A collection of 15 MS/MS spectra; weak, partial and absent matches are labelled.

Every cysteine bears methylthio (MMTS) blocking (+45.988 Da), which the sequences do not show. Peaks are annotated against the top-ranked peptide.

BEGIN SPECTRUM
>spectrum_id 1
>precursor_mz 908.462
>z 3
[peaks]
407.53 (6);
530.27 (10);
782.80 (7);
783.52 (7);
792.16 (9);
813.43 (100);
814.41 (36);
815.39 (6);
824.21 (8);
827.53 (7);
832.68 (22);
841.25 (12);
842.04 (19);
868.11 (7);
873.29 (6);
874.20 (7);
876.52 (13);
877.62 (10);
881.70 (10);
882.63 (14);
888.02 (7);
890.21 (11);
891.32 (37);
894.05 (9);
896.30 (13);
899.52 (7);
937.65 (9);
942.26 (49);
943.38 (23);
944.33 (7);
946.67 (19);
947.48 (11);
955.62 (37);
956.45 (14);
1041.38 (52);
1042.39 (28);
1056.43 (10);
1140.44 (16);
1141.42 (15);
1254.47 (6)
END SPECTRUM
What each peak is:
y6 530.27
y9 +PSV 813.43
y9^2 407.53
y10 +E 942.26
y11 +V 1041.38
y12 +V 1140.44
b8 876.52
b15^2 792.16
b17^2 +VV 891.32
b18^2 +E 955.62
b15-H2O^2 782.80
y9 isotope 814.41
y10 isotope 943.38
y11 isotope 1042.39
First choice: AIDKLN[Deamidated]GYSFNGSTLVVEPSVGSGGPR isolated at M+1 (confidence 0.45); AIDKLNGYSFN[Deamidated]GSTLVVEPSVGSGGPR isolated at M+1 (confidence 0.15)

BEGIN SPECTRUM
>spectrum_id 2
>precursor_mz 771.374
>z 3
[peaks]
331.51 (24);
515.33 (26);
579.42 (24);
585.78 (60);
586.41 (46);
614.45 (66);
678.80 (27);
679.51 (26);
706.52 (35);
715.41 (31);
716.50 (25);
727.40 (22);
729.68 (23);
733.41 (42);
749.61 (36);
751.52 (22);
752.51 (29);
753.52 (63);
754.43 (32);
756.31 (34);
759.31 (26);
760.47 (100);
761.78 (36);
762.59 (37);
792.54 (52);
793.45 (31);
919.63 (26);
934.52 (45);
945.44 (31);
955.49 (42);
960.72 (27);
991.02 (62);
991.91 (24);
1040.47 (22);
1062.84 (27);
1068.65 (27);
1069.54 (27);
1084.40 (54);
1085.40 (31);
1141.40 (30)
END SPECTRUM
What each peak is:
y5 515.33
y6 +A 586.41
y7 +E 715.41
y9 +DD 945.44
y11^2 +PQ 585.78
y12^2 +G 614.45
y13^2 +E 678.80
y14^2 +Y 760.47
b6 792.54
b7 +Y 955.49
b8 +E 1084.40
b9 +G 1141.40
b16^2 934.52
b17^2 +L 991.02
y14-H2O^2 751.52
b6 isotope 793.45
b8 isotope 1085.40
First choice: YRVEMLYEGPQDDEAALGVR isolated at M+1 (confidence 0.99)
Modifications: none
Chemical formula: C100H155N27O34S

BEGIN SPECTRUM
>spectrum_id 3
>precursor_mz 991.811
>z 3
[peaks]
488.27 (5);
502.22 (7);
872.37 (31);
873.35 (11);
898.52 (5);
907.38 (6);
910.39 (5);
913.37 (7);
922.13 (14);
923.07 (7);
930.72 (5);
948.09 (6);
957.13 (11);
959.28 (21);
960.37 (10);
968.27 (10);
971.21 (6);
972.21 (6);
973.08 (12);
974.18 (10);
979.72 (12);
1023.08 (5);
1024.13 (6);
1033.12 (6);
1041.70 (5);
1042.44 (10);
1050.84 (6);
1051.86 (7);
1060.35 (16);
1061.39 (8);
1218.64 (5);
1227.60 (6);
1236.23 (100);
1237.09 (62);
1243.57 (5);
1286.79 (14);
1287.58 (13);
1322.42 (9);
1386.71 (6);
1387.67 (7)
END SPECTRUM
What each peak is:
y4 488.27
y8 872.37
y9 +S 959.28
y10 +T 1060.35
y17^2 922.13
y19^2 +TT 1023.08
y23^2 1236.23
y24^2 +T 1286.79
y25^2 +A 1322.42
y26^2 +E 1386.71
b5 502.22
b17^2 907.38
b18^2 +V 957.13
b20^2 +TS 1050.84
b9-H2O 910.39
b17-H2O^2 898.52
b18-H2O^2 948.09
y9 isotope 960.37
y10 isotope 1061.39
First choice: AEEATPETVTTPEKAEEVTSPVTSPDEK isolated at M+1 (confidence 0.90)
Modifications: none
Chemical formula: C125H202N30O53

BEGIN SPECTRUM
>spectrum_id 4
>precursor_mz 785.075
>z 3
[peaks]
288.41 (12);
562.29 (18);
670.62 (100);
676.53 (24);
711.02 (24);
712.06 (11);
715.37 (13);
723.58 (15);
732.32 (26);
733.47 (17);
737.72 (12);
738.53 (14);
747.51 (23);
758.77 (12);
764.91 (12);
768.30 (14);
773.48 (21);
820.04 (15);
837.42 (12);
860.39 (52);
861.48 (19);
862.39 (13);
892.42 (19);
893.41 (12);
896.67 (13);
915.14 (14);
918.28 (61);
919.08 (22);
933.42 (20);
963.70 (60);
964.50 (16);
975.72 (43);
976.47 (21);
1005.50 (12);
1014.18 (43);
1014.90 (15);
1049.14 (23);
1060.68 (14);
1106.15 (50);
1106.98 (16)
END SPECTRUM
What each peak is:
y6 562.29
y8 +GI 732.32
y10 +AG 860.39
y15^2 711.02
y17^2 +AF 820.04
y19^2 +PV 918.28
y21^2 +FD 1049.14
y23^2 +GG 1106.15
b10 933.42
b15^2 747.51
b19^2 896.67
b23^2 1060.68
b9-H2O 768.30
b15-H2O^2 738.53
b8 or y8-NH3 715.37
y20^2 or b21^2 975.72
y10 isotope 861.48
First choice: AAGGFDPVAFGKDFLAGGISAAVSK (confidence 0.90)
Modifications: none
Chemical formula: C108H165N27O32

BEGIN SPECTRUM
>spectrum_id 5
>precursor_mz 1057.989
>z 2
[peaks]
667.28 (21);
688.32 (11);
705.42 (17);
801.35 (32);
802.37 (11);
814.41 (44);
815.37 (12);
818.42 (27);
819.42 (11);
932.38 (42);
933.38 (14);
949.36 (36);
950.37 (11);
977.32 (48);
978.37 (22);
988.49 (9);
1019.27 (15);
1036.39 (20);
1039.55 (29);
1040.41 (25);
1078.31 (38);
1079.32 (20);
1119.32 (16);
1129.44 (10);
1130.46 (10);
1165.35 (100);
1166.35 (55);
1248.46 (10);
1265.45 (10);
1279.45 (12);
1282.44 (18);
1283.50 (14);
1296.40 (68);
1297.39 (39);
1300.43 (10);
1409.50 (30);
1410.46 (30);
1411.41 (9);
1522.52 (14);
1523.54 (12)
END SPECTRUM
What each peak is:
y5 667.28
y6 +F 814.41
y7 +Y 977.32
y8 +T 1078.31
y9 +S 1165.35
y10 +M 1296.40
y11 +L 1409.50
y12 +L 1522.52
b6 818.42
b7 +M 949.36
b8 +S 1036.39
b10 +TY 1300.43
y10-NH3 1279.45
b5-NH3 688.32
b6-NH3 801.35
b7-NH3 932.38
b8-NH3 1019.27
b9-H2O 1119.32
b10-H2O 1282.44
b5 or y11^2 705.42
b6-NH3 isotope 802.37
y6 isotope 815.37
b6 isotope 819.42
b7-NH3 isotope 933.38
b7 isotope 950.37
y7 isotope 978.37
y8 isotope 1079.32
y9 isotope 1166.35
y10 isotope 1297.39
y11 isotope 1410.46
y12 isotope 1523.54
First choice: NWQYLLMSTYFNNYEK isolated at M+1 (confidence 0.98)
Modifications: none
Chemical formula: C99H136N22O28S

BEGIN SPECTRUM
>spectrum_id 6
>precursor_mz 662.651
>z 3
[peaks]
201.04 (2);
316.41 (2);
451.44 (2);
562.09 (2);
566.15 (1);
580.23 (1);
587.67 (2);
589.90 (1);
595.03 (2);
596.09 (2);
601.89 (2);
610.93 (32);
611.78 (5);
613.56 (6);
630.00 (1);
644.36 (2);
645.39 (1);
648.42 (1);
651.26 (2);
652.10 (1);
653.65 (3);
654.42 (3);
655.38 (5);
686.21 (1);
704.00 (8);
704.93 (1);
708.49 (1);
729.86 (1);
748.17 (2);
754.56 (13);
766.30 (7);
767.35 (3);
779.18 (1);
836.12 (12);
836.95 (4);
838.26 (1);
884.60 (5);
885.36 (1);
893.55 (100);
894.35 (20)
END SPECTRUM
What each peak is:
y11^2 610.93
y13^2 +AD 704.00
y14^2 +T 754.56
y15^2 +Y 836.12
y16^2 +D 893.55
y16^3 596.09
b6 651.26
b7 +D 766.30
y16-H2O^2 884.60
b7-H2O 748.17
b7 isotope 767.35
First choice: TVDYTADPHN[Deamidated]GFNAVVHK (confidence 0.65); TVDYTADPHNGFN[Deamidated]AVVHK (confidence 0.10)
These differ only in where the modification sits.

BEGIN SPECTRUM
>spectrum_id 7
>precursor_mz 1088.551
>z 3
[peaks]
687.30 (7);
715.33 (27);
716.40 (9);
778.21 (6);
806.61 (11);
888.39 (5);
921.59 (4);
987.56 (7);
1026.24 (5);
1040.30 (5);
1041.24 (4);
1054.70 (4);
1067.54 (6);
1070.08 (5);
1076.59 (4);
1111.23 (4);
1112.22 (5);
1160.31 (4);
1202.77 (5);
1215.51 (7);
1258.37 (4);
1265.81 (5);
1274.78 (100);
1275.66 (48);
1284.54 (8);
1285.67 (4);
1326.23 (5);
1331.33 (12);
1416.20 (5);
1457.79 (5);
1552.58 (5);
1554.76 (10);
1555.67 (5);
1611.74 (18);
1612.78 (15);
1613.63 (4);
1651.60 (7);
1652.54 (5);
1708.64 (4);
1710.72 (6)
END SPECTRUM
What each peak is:
y8 888.39
y9 +V 987.56
y11 +EV 1215.51
y14 +PIE 1554.76
y15 +G 1611.74
y15^2 806.61
y16 +V 1710.72
y17^2 +M 921.59
y19^2 +FY 1076.59
y20^2 +A 1112.22
y23^2 +PEV 1274.78
y24^2 +L 1331.33
b6 715.33
b9 +PEV 1040.30
b10 +A 1111.23
b11 +F 1258.37
b13 +YM 1552.58
b14 +V 1651.60
b15 +G 1708.64
b25^2 1416.20
y19-H2O^2 1067.54
b6 isotope 716.40
b9 isotope 1041.24
y14 isotope 1555.67
y15 isotope 1612.78
b14 isotope 1652.54
First choice: GEYDHLPEVAFYMVGPIEEVVQKAETLAK isolated at M+1 (confidence 0.99)
Modifications: none
Chemical formula: C149H228N34O46S

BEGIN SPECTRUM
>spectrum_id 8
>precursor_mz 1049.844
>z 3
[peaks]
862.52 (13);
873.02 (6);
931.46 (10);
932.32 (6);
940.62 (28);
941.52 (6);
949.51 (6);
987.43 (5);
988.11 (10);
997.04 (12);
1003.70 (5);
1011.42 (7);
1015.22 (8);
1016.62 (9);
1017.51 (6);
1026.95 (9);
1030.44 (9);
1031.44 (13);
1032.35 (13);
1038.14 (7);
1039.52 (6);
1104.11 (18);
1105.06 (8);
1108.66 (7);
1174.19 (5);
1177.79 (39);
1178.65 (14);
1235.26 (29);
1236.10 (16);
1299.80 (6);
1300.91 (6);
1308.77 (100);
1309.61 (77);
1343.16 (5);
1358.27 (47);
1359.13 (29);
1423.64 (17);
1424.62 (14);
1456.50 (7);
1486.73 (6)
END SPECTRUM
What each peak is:
y7 931.46
y8 +V 1030.44
y14^2 862.52
y15^2 +R 940.62
y16^2 +L 997.04
y18^2 +IT 1104.11
y19^2 +F 1177.79
y20^2 +D 1235.26
y21^2 +F 1308.77
y22^2 +V 1358.27
b19^2 1108.66
b20^2 +M 1174.19
b25^2 1486.73
y21-H2O^2 1299.80
b12 or y23^2 1423.64
y7 isotope 932.32
First choice: DANMVFDFITLRPETTHQVMFLYSDR isolated at M+1 (confidence 0.75); DAN[Deamidated]MVFDFITLRPETTHQVMFLYSDR (confidence 0.15)
A deamidated peptide is hard to tell from a heavier isotope of the unmodified one.

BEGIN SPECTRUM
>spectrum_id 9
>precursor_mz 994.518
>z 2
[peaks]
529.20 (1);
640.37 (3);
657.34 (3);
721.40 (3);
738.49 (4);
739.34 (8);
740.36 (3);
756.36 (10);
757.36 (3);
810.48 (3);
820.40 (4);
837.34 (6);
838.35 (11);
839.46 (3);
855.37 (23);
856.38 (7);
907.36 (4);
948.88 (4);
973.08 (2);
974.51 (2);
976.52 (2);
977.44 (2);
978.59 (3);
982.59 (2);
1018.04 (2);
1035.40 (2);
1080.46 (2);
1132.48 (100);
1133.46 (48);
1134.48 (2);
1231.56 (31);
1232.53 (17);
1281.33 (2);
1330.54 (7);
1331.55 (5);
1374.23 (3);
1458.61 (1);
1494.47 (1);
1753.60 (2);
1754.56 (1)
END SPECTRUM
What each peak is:
y9 907.36
y10 +A 978.59
y11 +G 1035.40
y12 +P 1132.48
y13 +V 1231.56
y14 +V 1330.54
b5 529.20
b7 +GA 657.34
b8 +V 756.36
b9 +V 855.37
b12 +PGA 1080.46
b7-NH3 640.37
b8-H2O 738.49
b8-NH3 739.34
b9-H2O 837.34
b9-NH3 838.35
b8-NH3 isotope 740.36
b8 isotope 757.36
b9-NH3 isotope 839.46
b9 isotope 856.38
y12 isotope 1133.46
y13 isotope 1232.53
y14 isotope 1331.55
First choice: NALDDGAVVPGAGAFEVAVSK isolated at M+1 (confidence 0.90)
Modifications: none
Chemical formula: C87H139N23O30

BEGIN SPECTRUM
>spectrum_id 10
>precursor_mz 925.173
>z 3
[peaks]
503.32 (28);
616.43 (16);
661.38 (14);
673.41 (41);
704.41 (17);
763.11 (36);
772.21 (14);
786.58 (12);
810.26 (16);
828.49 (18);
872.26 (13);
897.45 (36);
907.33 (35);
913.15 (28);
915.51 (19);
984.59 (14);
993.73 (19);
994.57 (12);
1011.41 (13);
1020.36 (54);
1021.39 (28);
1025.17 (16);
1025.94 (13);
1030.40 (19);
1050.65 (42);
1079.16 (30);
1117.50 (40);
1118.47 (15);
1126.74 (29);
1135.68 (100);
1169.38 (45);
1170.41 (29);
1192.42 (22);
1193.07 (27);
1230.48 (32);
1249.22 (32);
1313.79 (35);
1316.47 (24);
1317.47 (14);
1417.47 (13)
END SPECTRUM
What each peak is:
y4 503.32
y5 +L 616.43
y6 +G 673.41
y7 +I 786.58
y8 +E 915.51
y9 +D 1030.40
y10 +S 1117.50
y11 +I 1230.48
b9 984.59
b15^2 772.21
b16^2 +I 828.49
b17^2 +S 872.26
b20^2 +DEI 1050.65
b21^2 +G 1079.16
b22^2 +L 1135.68
b23^2 +N 1193.07
b24^2 +I 1249.22
b25^2 +E 1313.79
b15-H2O^2 763.11
b22-H2O^2 1126.74
y10 isotope 1118.47
First choice: KAMLQDLAILTGSTVISDEIGLNIEK isolated at M+1 (confidence 0.90)
Modifications: none
Chemical formula: C121H210N30O41S

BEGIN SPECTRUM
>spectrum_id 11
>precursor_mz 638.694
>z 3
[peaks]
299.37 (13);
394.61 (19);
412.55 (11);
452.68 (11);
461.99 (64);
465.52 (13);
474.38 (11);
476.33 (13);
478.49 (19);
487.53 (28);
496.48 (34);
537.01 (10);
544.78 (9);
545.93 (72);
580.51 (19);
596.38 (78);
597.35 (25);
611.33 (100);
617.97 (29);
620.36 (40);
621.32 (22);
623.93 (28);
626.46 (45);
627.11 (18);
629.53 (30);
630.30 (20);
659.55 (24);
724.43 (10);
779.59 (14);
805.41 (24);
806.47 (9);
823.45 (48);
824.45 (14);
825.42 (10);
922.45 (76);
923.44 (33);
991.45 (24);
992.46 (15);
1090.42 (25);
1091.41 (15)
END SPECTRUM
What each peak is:
y6 724.43
y7 +T 825.42
y8 +P 922.45
y8^2 461.99
y10 +PA 1090.42
y10^2 545.93
b8 823.45
b10 +PA 991.45
b10^2 496.48
b11^2 +P 544.78
b13^2 +TQ 659.55
b17^3 580.51
b8-H2O 805.41
y5 or y11^2 596.38
b8-H2O isotope 806.47
b8 isotope 824.45
y8 isotope 923.44
b10 isotope 992.46
y10 isotope 1091.41
First choice: AARPKPTTPAPTQPQPVR isolated at M+1 (confidence 0.90)
Modifications: none
Chemical formula: C84H141N27O24

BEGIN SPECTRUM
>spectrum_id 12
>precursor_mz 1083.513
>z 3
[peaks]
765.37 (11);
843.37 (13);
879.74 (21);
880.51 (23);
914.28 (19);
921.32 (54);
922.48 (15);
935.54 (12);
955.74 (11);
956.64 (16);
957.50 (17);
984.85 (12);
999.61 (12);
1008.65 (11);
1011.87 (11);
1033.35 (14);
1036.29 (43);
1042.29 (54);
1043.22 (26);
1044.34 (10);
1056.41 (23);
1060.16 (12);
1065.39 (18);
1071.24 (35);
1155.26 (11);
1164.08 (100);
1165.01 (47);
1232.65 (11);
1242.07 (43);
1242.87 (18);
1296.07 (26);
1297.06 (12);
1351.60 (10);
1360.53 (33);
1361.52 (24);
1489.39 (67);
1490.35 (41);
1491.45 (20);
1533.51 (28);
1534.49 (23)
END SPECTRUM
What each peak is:
y7 765.37
y9 +GV 921.32
y10 +N[Deamidated] 1036.29
y15 1533.51
y17^2 +PK 879.74
y25^2 1296.07
b9 843.37
b10 +A 914.28
b19^2 955.74
b21^2 +AE 1056.41
b23^2 +TN[Deamidated] 1164.08
b25^2 +GV 1242.07
y26-H2O^2 1351.60
y26^2 or b14 1360.53
b15 or y28^2 1489.39
y9 isotope 922.48
y15 isotope 1534.49
First choice: AAAGEKEGEAESTEEPKPVAETN[Deamidated]GVKEETATS isolated at M+1 (confidence 0.90)
Modifications: deamidation on N23
Chemical formula: C133H215N35O59

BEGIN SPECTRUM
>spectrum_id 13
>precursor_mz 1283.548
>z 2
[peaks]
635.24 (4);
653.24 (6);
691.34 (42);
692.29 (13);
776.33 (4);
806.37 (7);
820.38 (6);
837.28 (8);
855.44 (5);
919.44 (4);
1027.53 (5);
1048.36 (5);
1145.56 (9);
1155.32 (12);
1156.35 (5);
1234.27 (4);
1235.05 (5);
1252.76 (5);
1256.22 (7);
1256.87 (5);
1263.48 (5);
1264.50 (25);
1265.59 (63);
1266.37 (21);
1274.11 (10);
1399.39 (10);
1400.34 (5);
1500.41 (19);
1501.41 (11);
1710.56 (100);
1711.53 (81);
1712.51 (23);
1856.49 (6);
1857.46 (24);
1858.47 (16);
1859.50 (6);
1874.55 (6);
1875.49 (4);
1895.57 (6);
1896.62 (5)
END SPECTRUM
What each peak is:
y7 691.34
y8 +D 806.37
y9 +L 919.44
y11 +SC 1155.32
y13 +DE 1399.39
y14 +T 1500.41
y16 +PI 1710.56
y18 +GK 1895.57
y20^2 +GT 1027.53
y22^2 +CS 1145.56
b17 1874.55
b6-NH3 653.24
b8-H2O 837.28
b10-NH3 1048.36
b12-H2O 1263.48
b12-NH3 1264.50
b17-H2O 1856.49
b17-NH3 1857.46
prec-H2O^2 1274.11
y7 isotope 692.29
y11 isotope 1156.35
y13 isotope 1400.34
y14 isotope 1501.41
y16 isotope 1711.53
b17-NH3 isotope 1858.47
b17 isotope 1875.49
y18 isotope 1896.62
First choice: QFCSGTGKPITDESCLDMASGGLR isolated at M+1 (confidence 0.90)
Modifications: only the fixed ones
Chemical formula: C103H169N29O37S5

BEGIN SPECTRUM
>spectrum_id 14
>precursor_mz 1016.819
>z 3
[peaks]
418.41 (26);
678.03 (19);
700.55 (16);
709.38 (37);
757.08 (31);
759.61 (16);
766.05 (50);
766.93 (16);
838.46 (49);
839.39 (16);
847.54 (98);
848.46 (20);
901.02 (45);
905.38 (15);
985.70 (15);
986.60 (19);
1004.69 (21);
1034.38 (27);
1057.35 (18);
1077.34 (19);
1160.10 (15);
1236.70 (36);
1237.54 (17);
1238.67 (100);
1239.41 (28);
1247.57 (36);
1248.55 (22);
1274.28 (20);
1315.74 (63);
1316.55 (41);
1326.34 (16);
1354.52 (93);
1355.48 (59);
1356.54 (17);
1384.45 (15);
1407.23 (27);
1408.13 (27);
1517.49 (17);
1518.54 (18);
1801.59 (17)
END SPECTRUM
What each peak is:
y11 1354.52
y11^2 678.03
y12 +Y 1517.49
y12^2 759.61
y21^2 1238.67
y24^2 +YSS 1407.23
b13^2 709.38
b14^2 +L 766.05
b15^2 +Y 847.54
b13-H2O^2 700.55
b14-H2O^2 757.08
b15-H2O^2 838.46
a11 1247.57
y8 or b9 1057.35
y11 isotope 1355.48
y12 isotope 1518.54
First choice: HPYSSDRDVMSAALYPTVTEDYLNFR isolated at M+1 (confidence 0.60)

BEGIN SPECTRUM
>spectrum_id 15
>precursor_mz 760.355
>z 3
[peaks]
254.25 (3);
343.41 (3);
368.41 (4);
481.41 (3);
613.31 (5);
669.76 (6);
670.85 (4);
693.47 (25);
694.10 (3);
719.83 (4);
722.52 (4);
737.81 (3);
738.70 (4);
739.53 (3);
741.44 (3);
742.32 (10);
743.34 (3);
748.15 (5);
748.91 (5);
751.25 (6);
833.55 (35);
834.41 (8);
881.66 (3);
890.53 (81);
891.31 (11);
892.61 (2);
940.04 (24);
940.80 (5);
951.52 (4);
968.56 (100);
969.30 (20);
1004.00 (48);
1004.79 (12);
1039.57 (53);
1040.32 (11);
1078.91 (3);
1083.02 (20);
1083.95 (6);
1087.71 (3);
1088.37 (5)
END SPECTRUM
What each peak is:
y14^2 833.55
y15^2 +N 890.53
y16^2 +V 940.04
y17^2 +G 968.56
y18^2 +A 1004.00
y18^3 669.76
y19^2 +A 1039.57
y20^2 +S 1083.02
y20^3 722.52
b7 613.31
b3-H2O 254.25
b6-H2O 481.41
y19^3 or b8-NH3 693.47
First choice: LSAAGVNPYDLSVIDHSNCEK isolated at M+1 (confidence 0.90)
Modifications: only the fixed ones
Chemical formula: C96H152N26O34S2

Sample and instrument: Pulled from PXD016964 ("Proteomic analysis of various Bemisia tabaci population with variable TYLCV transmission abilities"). Taxonomy: Bemisia tabaci. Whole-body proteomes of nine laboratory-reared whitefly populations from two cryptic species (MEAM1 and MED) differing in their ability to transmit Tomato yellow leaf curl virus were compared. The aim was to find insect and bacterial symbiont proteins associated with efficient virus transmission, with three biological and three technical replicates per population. Sample conditions: material: whole adult insects; medium: cotton seedlings. Proteolytic enzyme: trypsin. The instrument in this experiment was LTQ Orbitrap Velos. Fragment m/z values are accurate only to about 0.5.